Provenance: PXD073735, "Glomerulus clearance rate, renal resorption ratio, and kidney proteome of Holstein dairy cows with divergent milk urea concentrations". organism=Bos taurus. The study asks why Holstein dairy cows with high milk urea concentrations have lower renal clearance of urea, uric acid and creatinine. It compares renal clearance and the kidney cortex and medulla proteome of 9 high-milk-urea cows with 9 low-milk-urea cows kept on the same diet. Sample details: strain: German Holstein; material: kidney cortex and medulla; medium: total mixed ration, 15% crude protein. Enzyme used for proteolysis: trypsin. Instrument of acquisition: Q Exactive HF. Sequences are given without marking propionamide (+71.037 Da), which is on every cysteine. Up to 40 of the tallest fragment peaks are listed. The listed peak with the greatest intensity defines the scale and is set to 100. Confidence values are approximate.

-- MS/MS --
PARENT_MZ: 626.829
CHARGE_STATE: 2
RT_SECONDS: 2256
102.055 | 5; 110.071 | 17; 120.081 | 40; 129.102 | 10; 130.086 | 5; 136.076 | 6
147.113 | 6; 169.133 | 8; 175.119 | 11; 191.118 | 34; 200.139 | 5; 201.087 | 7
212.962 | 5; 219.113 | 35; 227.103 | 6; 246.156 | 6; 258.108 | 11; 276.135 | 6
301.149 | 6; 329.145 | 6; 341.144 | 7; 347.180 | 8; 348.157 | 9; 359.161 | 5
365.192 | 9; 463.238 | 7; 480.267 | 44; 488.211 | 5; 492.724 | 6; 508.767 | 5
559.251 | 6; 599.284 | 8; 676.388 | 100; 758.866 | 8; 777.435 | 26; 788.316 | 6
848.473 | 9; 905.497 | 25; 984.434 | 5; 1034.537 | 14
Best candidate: FAEGATPVPHAR (very strong, 99%)
Formula: C56H85N17O16 | Monoisotopic mass: 1251.6360 Da | Intensity explained: 76% | Bond coverage: 8 of 11 | From protein: Nicotinate-nucleotide pyrophosphorylase [carboxylating] (QPRT, Q3T063) | Protein positions: 286-297 | Taxon: Bos taurus | Precursor neutral mass: 1251.643 Da | Stretches of unproven order: F1-A2, P7-V8, P9-H10
Annotated peaks: 676.388 y6; 480.267 y4; 120.081 immonium F; 219.113 b2; 191.118 a2; 777.435 y7; 905.497 y9; 110.071 immonium H; 1034.537 y10; 258.108 AEG internal; 175.119 y1; 848.473 y8; 348.157 b3; 463.238 y4-NH3; 201.087 AE internal; 329.145 AEGA internal; 559.251 b6-H2O; 246.156 y2; 102.055 immonium E; 508.767 y10-H2O^2